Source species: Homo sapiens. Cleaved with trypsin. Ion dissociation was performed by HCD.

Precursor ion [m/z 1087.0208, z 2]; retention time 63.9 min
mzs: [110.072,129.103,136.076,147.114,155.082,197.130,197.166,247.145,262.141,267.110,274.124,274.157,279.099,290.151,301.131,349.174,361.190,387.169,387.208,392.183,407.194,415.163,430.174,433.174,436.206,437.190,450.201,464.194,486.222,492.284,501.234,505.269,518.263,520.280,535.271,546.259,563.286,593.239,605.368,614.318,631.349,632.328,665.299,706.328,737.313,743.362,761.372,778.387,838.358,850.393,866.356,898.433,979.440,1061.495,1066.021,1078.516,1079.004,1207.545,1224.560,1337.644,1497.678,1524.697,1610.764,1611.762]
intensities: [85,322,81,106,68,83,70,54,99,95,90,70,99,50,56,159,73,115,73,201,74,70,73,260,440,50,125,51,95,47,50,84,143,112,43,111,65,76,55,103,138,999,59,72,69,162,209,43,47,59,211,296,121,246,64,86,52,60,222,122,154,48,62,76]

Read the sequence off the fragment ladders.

The uncharged mass of the precursor at m/z 1087.0208 (2+) is 2172.027 Da.

y fragments, read from the C-terminus, starting with one water and one proton (19.018):
y1 147.114: +128.096 = K
y2 262.141: +115.027 = D
y3 349.174: +87.033 = S
y4 436.206: +87.032 = S
y5 535.271: +99.065 = V
y6 632.328: +97.057 = P
y7 761.372: +129.044 = E
y8 898.433: +137.061 = H
y9 1061.495: +163.062 = Y
y10 1224.560: +163.065 = Y
y11 1337.644: +113.084 = L/I
y12 1497.678: +160.034 = C(+57.02)
y13 1610.764: +113.086 = L/I
Final y -> MH+: 562.27 = a gap (residues unknown)

b ions: N-terminus first, starting mass one proton (1.007):
b? 450.201: +449.194 = a gap (residues unknown)
b? 563.286: +113.085 = L/I

Putting the steps together: [449.194 Da]LLC[Carbamidomethyl]LYYHEPVSSDK. This is not a full sequence. L stands for leucine or isoleucine, which have the same mass.

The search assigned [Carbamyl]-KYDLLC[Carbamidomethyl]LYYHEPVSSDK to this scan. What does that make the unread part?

449.194: [Carbamyl]-KYD, 449.191 by calculation
Total: 2172.020 Da calculated, 2172.027 Da from the precursor.

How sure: 99%
Peak labels: 110.072 -> imm. H | 129.103 -> y1-18 | 136.076 -> imm. Y | 147.114 -> y1 | 197.130 -> int PV | 262.141 -> y2 | 267.110 -> int HE | 274.124 -> int LC[Carbamidomethyl] | 279.099 -> int YD | 301.131 -> int YH | 349.174 -> y3 | 387.208 -> int LLC[Carbamidomethyl] | 392.183 -> int YDL | 430.174 -> int YHE | 433.174 -> b3-17 | 436.206 -> y4 | 437.190 -> int C[Carbamidomethyl]LY | 450.201 -> b3 | 464.194 -> int YYH | 486.222 -> int PVSSD | 505.269 -> int YDLL | 535.271 -> y5 | 546.259 -> b4-17 | 563.286 -> b4 | 593.239 -> int YYHE | 614.318 -> y6-18 | 632.328 -> y6 | 743.362 -> y7-18 | 761.372 -> y7 | 898.433 -> y8 | 1061.495 -> y9 | 1078.516 -> prec-17^2 | 1224.560 -> y10 | 1337.644 -> y11 | 1497.678 -> y12 | 1524.697 -> b11-17 | 1610.764 -> y13 | 1611.762 -> y13 M+1